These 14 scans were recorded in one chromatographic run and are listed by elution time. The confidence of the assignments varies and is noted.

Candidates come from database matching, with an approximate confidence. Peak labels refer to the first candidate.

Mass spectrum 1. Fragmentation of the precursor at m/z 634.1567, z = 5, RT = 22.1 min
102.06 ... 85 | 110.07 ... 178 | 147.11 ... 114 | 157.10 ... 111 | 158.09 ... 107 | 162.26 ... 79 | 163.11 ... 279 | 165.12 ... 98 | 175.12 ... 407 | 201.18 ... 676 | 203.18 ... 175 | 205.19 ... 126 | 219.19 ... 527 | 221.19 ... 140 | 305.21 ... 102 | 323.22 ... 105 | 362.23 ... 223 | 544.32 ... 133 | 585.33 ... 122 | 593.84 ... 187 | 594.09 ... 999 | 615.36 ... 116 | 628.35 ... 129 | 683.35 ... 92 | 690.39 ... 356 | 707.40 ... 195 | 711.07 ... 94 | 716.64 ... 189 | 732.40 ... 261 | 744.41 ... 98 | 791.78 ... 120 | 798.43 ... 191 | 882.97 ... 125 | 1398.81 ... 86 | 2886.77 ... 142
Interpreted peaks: no assignments
Hits: no confident match
Observed mass: 3165.747 Da

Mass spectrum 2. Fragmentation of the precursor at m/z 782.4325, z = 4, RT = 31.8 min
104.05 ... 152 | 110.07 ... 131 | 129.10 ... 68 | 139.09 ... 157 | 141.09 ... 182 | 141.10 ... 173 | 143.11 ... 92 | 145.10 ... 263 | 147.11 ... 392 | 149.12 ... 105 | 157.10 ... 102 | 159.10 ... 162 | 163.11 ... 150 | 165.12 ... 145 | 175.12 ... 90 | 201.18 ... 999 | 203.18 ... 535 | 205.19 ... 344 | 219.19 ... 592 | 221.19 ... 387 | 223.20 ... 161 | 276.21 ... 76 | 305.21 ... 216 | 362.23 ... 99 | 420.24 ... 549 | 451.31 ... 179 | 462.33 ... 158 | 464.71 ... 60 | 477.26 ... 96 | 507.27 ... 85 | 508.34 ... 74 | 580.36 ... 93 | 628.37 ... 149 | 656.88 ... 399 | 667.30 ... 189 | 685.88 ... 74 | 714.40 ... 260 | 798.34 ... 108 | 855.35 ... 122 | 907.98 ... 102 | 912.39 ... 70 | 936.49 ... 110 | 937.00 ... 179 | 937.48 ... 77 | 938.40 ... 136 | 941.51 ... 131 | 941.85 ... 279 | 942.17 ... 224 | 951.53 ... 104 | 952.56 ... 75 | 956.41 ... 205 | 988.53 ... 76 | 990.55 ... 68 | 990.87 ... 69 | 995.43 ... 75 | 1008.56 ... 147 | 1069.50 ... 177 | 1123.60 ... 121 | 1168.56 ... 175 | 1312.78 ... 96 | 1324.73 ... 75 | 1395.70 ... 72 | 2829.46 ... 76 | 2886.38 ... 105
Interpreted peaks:
- immonium M, 104.05
- cleaved tag, 305.21
- b1, 420.24
- y1, 451.31
- b2, 507.27
- y2, 580.36
- b3, 667.30
- y7²⁺, 714.40
- b4, 798.34
- b5, 855.35
- b6-H2O, 938.40
- b6, 956.41
- b7, 1069.50
- b8, 1168.56
Hits:
#1 (+304.21)-DSC(+57.02)MGTLVVK(+304.21)NDGK(+304.21)EEK(+304.21) [80%]
#2 (+304.21)-DSC(+57.02)MGTLVVK(+304.21)DNGK(+304.21)EEK(+304.21) [20%]
Observed mass: 3125.701 Da

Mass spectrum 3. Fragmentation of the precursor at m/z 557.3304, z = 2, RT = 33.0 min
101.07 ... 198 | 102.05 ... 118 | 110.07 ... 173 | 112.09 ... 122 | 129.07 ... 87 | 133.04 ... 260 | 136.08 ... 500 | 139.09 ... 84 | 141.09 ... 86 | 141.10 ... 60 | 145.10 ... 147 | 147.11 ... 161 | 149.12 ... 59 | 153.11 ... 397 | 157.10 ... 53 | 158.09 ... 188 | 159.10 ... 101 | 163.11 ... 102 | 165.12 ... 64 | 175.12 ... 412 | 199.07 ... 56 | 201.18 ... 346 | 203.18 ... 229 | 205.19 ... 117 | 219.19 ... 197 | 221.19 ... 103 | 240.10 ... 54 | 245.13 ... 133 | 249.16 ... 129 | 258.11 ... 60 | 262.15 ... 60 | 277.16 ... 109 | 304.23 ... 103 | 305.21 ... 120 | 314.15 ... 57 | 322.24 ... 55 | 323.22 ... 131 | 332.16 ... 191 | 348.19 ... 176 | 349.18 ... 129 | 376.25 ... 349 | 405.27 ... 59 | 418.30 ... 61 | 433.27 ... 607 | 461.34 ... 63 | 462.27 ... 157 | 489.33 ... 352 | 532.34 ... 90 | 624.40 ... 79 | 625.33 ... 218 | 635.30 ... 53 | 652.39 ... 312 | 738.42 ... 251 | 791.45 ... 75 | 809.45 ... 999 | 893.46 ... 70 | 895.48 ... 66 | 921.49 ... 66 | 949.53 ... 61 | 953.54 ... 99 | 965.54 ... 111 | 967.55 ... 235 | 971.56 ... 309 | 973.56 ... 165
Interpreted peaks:
- immonium R-NH3, 112.09
- immonium Y, 136.08
- y1-NH3, 158.09
- y1, 175.12
- y2-NH3, 245.13
- y2, 262.15
- cleaved tag, 305.21
- y3-NH3, 332.16
- y3, 349.18
- b1, 376.25
- a2, 461.34
- y4, 462.27
- b2, 489.33
- a3, 624.40
- y5, 625.33
- b3, 652.39
- y6, 738.42
Hits:
#1 (+304.21)-ALYISSR [85%]
Intensity explained: 34% | Observed mass: 1112.646 Da

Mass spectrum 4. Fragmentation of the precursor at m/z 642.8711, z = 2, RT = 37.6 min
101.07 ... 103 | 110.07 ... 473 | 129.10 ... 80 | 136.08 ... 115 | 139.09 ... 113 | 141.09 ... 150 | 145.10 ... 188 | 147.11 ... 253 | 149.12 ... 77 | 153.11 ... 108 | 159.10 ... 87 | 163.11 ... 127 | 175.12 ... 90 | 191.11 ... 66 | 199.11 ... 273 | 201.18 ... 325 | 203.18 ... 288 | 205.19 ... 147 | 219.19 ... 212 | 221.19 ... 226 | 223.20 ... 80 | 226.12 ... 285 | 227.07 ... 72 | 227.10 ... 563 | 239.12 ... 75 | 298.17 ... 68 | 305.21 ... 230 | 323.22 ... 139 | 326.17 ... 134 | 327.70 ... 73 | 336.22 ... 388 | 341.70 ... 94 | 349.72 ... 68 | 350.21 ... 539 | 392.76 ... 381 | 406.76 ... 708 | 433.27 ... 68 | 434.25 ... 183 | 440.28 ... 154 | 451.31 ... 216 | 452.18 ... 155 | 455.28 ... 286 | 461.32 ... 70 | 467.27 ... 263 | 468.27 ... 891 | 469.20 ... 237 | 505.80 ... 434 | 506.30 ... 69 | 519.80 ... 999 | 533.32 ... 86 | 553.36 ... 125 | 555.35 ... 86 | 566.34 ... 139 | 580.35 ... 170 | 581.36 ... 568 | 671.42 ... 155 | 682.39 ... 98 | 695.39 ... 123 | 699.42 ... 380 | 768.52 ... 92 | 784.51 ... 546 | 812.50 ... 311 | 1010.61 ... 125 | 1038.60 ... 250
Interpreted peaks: no assignments
Hits: unidentified
Observed mass: 1283.728 Da

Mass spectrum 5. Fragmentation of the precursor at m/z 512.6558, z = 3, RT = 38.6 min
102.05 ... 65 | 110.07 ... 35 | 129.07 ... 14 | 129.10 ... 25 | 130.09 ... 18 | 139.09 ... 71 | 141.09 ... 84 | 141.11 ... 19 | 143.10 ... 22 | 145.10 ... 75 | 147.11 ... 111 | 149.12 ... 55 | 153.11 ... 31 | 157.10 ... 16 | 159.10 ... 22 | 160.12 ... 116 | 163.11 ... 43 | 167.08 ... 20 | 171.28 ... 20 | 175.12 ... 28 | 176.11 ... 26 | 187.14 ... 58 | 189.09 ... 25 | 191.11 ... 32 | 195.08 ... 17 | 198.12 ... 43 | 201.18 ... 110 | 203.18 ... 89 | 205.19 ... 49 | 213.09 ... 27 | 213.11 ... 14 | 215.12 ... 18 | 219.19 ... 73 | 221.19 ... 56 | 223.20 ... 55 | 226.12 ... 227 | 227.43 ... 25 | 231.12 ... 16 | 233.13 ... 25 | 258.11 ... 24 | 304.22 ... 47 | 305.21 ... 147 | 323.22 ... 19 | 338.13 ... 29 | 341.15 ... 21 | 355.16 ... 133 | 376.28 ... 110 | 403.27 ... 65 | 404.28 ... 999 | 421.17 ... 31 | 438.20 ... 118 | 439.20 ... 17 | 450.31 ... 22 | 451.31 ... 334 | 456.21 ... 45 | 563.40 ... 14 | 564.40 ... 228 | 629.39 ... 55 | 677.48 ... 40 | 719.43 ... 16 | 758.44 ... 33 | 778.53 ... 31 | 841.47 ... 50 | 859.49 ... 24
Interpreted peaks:
- immonium E, 102.05
- internal-PQ-CO, 198.12
- internal-PQ, 226.12
- internal-QE, 258.11
- cleaved tag, 305.21
- internal-PQE, 355.16
- a1, 376.28
- b1, 404.28
- y1, 451.31
- internal-PQET, 456.21
- y2, 564.40
- b3, 629.39
- y3, 677.48
- b4, 758.44
- y4, 778.53
- b5-H2O, 841.47
- b5, 859.49
Hits:
#1 (+304.21)-VPQETLLK(+304.21) [85%]
Intensity explained: 57% | Source protein: Selenide, water dikinase 2 (SEPHS2, A0A452FDD5) | Observed mass: 1534.946 Da

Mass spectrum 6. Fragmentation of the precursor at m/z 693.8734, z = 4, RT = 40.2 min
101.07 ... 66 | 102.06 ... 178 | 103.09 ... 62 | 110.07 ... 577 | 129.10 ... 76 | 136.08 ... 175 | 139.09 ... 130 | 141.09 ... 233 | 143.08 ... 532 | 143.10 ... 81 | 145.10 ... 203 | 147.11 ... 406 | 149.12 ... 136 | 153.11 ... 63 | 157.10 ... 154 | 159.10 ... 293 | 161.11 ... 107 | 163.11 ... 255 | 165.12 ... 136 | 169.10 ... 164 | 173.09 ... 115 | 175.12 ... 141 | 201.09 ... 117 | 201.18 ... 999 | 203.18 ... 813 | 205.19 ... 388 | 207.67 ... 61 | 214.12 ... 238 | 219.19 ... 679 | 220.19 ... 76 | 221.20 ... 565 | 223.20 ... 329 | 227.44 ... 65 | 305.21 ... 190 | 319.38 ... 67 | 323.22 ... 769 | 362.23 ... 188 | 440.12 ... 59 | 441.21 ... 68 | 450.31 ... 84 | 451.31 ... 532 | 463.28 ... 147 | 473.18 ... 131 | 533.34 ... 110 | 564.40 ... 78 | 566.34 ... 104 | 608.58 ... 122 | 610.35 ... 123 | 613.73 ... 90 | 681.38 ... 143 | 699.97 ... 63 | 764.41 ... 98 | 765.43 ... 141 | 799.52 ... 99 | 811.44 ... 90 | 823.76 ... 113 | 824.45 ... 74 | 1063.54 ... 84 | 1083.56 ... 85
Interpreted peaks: no assignments
Hits: none found
Observed mass: 2771.464 Da

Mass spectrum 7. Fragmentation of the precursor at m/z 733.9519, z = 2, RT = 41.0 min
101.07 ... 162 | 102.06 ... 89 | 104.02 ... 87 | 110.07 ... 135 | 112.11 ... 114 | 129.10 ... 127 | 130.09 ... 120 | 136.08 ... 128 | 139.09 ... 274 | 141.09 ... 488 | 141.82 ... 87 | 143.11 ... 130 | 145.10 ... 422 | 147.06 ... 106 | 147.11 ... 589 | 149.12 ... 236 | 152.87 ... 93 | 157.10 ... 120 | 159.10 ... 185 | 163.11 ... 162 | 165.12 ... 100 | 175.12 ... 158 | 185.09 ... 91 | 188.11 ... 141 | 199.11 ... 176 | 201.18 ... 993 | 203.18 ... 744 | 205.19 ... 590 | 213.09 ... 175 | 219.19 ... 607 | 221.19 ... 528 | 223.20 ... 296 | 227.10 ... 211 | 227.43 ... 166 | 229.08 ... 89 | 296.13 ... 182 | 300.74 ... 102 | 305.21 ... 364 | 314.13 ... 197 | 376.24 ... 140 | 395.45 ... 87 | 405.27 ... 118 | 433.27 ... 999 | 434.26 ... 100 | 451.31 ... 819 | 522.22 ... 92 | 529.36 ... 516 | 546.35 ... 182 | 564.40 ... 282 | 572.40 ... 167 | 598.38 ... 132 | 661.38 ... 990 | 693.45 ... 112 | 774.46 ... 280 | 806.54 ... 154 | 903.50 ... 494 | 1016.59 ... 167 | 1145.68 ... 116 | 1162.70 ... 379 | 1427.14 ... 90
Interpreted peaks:
- immonium Q, 101.07
- immonium E, 102.06
- cleaved tag, 305.21
- a1, 405.27
- b1, 433.27
- y1, 451.31
- b2, 546.35
- y2, 564.40
- b3, 661.38
- y3, 693.45
- b4, 774.46
- b5, 903.50
- b6, 1016.59
Hits:
#1 (+304.21)-QLDLELK(+304.21) [40%]
#2 (+304.21)-QLDIELK(+304.21) [40%]
Observed mass: 1465.889 Da

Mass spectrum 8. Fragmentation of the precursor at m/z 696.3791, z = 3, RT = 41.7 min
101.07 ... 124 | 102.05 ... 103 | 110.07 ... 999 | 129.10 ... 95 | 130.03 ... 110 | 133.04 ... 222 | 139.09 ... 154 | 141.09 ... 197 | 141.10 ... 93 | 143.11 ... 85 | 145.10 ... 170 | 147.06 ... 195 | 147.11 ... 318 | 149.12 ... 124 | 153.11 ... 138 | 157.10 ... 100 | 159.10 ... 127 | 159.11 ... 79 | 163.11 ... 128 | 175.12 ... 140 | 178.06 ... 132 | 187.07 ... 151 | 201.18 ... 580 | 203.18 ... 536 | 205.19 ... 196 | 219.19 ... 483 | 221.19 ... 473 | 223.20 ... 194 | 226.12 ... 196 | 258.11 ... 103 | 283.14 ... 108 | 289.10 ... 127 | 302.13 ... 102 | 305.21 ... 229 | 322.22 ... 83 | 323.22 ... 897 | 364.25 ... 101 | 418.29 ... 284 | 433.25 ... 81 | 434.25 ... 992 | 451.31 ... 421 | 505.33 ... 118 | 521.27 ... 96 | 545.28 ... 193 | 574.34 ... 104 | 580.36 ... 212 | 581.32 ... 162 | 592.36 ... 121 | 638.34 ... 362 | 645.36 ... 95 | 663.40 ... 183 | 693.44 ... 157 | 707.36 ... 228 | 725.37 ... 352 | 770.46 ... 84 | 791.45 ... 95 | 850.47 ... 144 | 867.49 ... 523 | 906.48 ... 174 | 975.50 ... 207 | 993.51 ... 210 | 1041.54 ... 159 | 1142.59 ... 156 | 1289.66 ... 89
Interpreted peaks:
- immonium Q, 101.07
- immonium E, 102.05
- immonium C(cam), 133.04
- cleaved tag, 305.21
- b1, 418.29
- y1, 451.31
- b2, 505.33
- b3-H2O, 574.34
- y2, 580.36
- b3, 592.36
- b4, 663.40
- y3, 693.44
- b5, 791.45
- b6, 906.48
- b7-H2O, 975.50
- b7, 993.51
Hits:
#1 (+304.21)-LSSAQDSIC(+57.02)QLEK(+304.21) [99%]
Intensity explained: 21% | Source protein: Huntingtin-interacting protein 1 (HIP1, A0A8C2S0Y4) | Observed mass: 2086.115 Da

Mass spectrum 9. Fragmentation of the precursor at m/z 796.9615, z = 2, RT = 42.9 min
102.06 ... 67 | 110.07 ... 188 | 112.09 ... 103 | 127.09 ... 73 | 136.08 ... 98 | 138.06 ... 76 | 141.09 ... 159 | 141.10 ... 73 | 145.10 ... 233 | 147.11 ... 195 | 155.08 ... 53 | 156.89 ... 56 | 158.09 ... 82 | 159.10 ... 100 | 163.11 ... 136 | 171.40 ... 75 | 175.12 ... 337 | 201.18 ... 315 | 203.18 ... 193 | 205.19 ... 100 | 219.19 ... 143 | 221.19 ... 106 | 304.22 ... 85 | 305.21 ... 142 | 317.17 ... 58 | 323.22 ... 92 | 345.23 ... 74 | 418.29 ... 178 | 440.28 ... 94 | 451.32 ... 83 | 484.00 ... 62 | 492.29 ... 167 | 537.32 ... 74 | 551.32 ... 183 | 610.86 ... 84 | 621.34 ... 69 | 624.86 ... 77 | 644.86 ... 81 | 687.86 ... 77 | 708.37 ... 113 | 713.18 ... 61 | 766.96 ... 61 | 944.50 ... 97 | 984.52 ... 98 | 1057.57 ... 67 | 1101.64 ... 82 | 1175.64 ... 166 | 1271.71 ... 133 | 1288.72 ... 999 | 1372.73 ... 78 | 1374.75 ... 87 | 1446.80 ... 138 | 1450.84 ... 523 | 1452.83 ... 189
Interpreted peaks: no assignments
Hits: unknown
Observed mass: 1591.908 Da

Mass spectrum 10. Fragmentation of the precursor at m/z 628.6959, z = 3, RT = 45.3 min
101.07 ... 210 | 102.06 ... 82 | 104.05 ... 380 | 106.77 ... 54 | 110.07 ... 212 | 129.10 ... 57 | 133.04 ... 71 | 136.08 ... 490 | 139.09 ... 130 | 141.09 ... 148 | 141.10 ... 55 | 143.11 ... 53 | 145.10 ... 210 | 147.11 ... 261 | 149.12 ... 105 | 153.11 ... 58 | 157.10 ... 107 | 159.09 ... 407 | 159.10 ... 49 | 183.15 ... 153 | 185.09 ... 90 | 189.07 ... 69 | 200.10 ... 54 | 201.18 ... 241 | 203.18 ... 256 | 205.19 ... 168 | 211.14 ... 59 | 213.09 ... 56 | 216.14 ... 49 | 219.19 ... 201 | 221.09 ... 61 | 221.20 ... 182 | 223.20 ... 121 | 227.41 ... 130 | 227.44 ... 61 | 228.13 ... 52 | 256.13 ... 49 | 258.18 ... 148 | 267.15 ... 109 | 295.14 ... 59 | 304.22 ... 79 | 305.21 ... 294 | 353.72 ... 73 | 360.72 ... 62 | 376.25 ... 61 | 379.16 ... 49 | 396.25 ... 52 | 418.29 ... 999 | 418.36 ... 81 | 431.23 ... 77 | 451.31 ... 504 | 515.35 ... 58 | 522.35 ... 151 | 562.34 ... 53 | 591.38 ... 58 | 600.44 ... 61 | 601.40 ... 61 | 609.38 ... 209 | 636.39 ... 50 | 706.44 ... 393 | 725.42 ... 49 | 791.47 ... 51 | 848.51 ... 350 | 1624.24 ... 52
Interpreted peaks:
- immonium Q, 101.07
- immonium M, 104.05
- immonium Y, 136.08
- internal-PSA, 256.13
- cleaved tag, 305.21
- y4²⁺, 353.72
- b1, 418.29
- y1, 451.31
- b2, 515.35
- y2, 522.35
- y3-H2O, 591.38
- a3, 600.44
- y3, 609.38
- y4, 706.44
- b5, 848.51
Hits:
#1 (+304.21)-LPIYGMAQPSAK(+304.21) [90%]
Intensity explained: 45% | Observed mass: 1883.066 Da

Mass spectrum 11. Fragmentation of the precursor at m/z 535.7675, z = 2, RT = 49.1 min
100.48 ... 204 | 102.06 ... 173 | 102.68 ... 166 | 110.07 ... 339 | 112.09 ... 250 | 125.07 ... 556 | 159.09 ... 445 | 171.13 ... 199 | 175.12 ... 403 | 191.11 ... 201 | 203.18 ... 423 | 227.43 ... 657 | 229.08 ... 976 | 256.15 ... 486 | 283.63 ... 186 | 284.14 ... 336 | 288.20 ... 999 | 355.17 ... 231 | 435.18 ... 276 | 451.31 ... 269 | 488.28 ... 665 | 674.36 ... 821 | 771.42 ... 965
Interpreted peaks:
- immonium E, 102.06
- immonium R-NH3, 112.09
- immonium W, 159.09
- y1, 175.12
- b2, 229.08
- internal-PW-CO, 256.15
- internal-PW, 284.14
- y2, 288.20
- internal-APW, 355.17
- y4, 488.28
- y5, 674.36
- y6, 771.42
Hits:
#1 (+42.01)-ADAPWAEIR [90%]
Intensity explained: 66% | Observed mass: 1069.520 Da

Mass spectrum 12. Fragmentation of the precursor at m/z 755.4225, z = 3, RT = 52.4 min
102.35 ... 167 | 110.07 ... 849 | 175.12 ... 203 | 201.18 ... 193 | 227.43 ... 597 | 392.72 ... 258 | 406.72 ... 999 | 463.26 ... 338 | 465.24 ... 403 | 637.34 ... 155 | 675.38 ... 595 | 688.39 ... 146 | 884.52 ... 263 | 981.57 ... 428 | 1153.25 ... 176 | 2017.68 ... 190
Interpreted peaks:
- immonium H, 110.07
- y1, 175.12
- b4²⁺, 406.72
- b5²⁺, 463.26
- b1, 465.24
- b3, 675.38
- y6, 688.39
- y8, 884.52
- y9, 981.57
Hits:
#1 (+304.21)-C(+57.02)PLHLVQMPPVIVETAR [99%]
Intensity explained: 71% | Observed mass: 2263.246 Da

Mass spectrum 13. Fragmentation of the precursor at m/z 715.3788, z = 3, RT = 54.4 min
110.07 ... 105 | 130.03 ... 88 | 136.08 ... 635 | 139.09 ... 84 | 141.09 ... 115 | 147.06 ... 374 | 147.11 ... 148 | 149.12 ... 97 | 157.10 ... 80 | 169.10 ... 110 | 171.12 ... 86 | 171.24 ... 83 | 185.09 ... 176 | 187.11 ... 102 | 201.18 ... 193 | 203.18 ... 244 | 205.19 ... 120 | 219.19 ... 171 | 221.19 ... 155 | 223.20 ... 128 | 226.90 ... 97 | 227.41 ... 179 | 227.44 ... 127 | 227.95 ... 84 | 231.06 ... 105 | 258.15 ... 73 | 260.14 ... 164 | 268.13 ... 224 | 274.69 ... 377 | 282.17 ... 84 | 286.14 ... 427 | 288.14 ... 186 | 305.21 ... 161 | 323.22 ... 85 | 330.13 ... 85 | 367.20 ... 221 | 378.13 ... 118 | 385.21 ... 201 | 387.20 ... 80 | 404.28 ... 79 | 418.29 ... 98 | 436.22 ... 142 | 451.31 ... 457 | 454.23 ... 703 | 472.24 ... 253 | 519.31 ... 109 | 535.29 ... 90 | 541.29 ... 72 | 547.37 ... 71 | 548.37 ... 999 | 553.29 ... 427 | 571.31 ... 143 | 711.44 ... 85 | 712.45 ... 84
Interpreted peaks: no assignments
Hits: no confident match
Observed mass: 2143.115 Da

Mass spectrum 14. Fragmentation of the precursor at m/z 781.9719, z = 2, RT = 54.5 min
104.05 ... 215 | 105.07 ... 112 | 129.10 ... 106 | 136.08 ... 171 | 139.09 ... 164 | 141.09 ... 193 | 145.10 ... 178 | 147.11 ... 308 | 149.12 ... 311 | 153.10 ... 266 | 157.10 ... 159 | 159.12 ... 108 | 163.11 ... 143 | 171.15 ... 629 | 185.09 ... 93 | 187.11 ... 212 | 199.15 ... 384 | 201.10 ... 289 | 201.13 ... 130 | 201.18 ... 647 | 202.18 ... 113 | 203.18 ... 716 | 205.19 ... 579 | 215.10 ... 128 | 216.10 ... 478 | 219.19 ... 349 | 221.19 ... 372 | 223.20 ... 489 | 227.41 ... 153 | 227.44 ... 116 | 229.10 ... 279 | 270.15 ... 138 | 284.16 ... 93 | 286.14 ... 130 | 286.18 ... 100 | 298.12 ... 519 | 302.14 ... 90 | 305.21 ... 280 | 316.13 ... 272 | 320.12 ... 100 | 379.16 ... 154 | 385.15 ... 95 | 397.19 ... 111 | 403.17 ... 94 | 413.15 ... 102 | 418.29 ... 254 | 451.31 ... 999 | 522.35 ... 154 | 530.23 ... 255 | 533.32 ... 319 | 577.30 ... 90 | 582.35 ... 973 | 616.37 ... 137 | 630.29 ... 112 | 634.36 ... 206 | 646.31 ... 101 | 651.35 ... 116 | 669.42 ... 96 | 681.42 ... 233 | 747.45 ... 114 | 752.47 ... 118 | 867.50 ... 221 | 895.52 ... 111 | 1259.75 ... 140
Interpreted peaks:
- cleaved tag, 305.21
- b1, 418.29
- y1, 451.31
- y2, 522.35
- b2, 533.32
- b3, 634.36
- y3, 669.42
- b4, 747.45
Hits:
#1 (+304.21)-LDTIFFAK(+304.21) [85%]
Intensity explained: 16% | Source protein: Ubiquitin carboxyl-terminal hydrolase (UCHL5, A0A452DQA1) | Observed mass: 1561.929 Da

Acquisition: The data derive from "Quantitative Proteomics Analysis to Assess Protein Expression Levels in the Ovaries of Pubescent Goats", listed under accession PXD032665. Sample source (organism): Capra hircus. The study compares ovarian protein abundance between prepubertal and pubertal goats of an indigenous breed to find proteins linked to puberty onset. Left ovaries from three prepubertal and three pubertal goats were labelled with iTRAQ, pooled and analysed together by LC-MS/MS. The sample: strain: Anhui white goat; material: ovary; itraq mix: prepubertal and pubertal ovaries. Proteins were digested with trypsin. What were the spectra measured on? Q Exactive HF.